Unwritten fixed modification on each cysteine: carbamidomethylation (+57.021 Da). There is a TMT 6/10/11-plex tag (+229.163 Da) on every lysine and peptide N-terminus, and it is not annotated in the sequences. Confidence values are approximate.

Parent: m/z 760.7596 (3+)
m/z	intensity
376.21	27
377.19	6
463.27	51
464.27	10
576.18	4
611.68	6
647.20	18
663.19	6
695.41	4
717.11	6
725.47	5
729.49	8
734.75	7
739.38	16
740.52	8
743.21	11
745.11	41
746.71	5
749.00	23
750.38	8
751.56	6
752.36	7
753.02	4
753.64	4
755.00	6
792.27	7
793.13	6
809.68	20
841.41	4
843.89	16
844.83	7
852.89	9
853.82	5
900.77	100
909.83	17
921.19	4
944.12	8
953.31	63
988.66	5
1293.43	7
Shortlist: {"VLVNGEFWSQVESLSK": "90%"}
PTMs: only the fixed ones; Formula: C99[13C]8H168N22[15N]2O30; Monoisotopic mass: 2279.2567 Da; Precursor mass error: +0.1 ppm; Intensity explained: 73%; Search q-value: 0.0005; Observed mass: 2279.257 Da; Stretches of unproven order: V1-E6, W8-V11
Peak identities: 376.21 (y1), 463.27 (y2), 576.18 (y3), 663.19 (y4), 792.27 (y5), 647.20 (y9++), 841.41 (b6), 988.66 (b7), 745.11 (b11++), 809.68 (b12++), 852.89 (b13++), 909.83 (b14++), 953.31 (b15++), 843.89 (b13-H2O++), 900.77 (b14-H2O++), 944.12 (b15-H2O++), 755.00 (parent-H2O+++), 377.19 (y1 isotope), 464.27 (y2 isotope)

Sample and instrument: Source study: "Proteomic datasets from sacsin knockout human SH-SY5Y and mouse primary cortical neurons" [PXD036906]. Derived from Mus musculus. The peptides result from digestion with trypsin. Fragmentation type: CID. Low-resolution MS/MS; allow 0.5 m/z on fragment masses.